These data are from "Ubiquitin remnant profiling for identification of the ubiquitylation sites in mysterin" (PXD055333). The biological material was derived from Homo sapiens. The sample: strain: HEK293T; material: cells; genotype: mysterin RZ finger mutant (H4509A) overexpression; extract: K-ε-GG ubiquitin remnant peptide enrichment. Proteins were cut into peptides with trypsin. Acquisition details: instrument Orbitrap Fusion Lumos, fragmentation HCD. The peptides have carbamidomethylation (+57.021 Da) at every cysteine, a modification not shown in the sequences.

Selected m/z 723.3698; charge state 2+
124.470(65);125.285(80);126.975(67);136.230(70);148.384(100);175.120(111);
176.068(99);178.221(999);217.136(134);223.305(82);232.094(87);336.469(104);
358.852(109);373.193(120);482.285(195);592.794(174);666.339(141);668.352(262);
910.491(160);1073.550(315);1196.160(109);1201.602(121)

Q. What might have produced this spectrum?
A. MLQYK(gg)ADGIHR (confidence 99%)

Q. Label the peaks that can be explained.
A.
m/z 175.120: y1
m/z 217.136: a2
m/z 373.193: b3
m/z 482.285: y4
m/z 592.794: y9-NH3++
m/z 668.352: y6
m/z 910.491: y7
m/z 1073.550: y8
m/z 1201.602: y9

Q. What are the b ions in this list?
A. b3.

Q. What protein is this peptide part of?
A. Intermembrane lipid transfer protein VPS13A (VPS13A, Q96RL7), residues 2224 to 2234.

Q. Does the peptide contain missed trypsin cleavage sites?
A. Missed sites: 0.

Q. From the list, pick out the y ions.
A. y1, y4, y6, y7, y8 and y9.